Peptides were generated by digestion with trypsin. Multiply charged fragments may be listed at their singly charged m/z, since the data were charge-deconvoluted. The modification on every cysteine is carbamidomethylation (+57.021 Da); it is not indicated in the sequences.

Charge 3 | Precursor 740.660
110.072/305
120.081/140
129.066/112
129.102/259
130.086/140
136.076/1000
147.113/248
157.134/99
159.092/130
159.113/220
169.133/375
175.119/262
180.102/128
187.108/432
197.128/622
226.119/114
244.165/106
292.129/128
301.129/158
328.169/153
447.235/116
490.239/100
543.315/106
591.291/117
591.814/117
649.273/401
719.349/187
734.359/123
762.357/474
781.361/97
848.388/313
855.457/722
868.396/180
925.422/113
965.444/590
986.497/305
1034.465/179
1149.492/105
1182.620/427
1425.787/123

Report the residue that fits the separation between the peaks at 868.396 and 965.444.
Between the peaks lies a gap of 97.048, matching proline (P), for which the residue mass is 97.053.

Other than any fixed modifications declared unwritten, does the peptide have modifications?
No, nothing to report.

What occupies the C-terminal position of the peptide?
Lysine, written K.

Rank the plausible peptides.
HYGYQLYQSDPSGNYGGWK (prob. 0.90)

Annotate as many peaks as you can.
110.072 → imm. H
129.102 → y1-18
130.086 → y1-17
136.076 → imm. Y
147.113 → y1
159.092 → imm. W
292.129 → int. YQ
301.129 → b2
447.235 → y4
649.273 → b5
734.359 → a6
762.357 → b6
781.361 → y7
868.396 → y8
925.422 → b7
965.444 → y9
1149.492 → y11-18

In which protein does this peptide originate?
Proteasome subunit alpha type-4 (SFRICE_003436, A0A2H1WB52, Spodoptera frugiperda), residues 378 to 396 (other genes whose proteins hold it: 3).

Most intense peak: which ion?
m/z 136.076 represents imm. Y, namely the immonium ion of tyrosine.